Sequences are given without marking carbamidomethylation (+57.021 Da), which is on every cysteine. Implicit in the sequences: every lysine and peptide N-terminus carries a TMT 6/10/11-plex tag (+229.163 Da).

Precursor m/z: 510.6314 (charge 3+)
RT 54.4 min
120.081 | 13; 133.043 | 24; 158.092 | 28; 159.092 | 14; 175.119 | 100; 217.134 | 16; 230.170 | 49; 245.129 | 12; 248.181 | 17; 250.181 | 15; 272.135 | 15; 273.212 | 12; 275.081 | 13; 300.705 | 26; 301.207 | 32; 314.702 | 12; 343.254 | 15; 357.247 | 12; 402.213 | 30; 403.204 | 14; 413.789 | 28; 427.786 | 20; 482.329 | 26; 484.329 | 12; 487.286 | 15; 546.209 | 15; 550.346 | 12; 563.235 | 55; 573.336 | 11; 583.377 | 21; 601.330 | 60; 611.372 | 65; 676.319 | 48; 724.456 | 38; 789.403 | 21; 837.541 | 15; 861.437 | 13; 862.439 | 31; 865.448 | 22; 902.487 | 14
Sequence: LRELLLCNNR (confident)
Modifications: only the fixed ones; Theoretical neutral mass: 1528.8711 Da; Mass error: +0.8 ppm; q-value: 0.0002; Protein: Geranylgeranyl transferase type-2 subunit alpha (Rabggta, Q9JHK4); Position in protein: 510-519; Organism: Mus musculus; Observed mass: 1528.872 Da; Stretches of unproven order: none
Assigned peaks: 133.043 (imm C(cam)), 158.092 (y1-NH3), 175.119 (y1), 230.170 (tag ion), 250.181 (b2^2), 272.135 (y2-NH3), 275.081 (CN internal), 314.702 (b3^2), 343.254 (b1), 403.204 (y3), 427.786 (b5^2), 482.329 (b2-NH3), 484.329 (b6^2), 546.209 (y4-NH3), 563.235 (y4), 611.372 (b3-NH3), 676.319 (y5), 724.456 (b4-NH3), 789.403 (y6), 837.541 (b5-NH3), 902.487 (y7)

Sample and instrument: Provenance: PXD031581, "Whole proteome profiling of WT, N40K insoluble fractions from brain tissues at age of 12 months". This one is from Mus musculus. Hippocampus extracted with RIPA; insoluble pellet in 8 M urea/2% SDS, in-gel digestion, TMT labeling, basic pH RP-HPLC into 80 fractions, 2.5 h C18 nanoLC gradient, Q Exactive HF data-dependent MS/MS. Conditions of this sample: run type: fraction series; material: hippocampus; time: 12 months of age; extract: RIPA-insoluble fraction (8 M urea, 2% SDS); tmt mix: wild type and N40K transgenic; fraction: 30. Enzymatic digestion was performed using trypsin. Instrument: Q Exactive HF (fragmentation by HCD).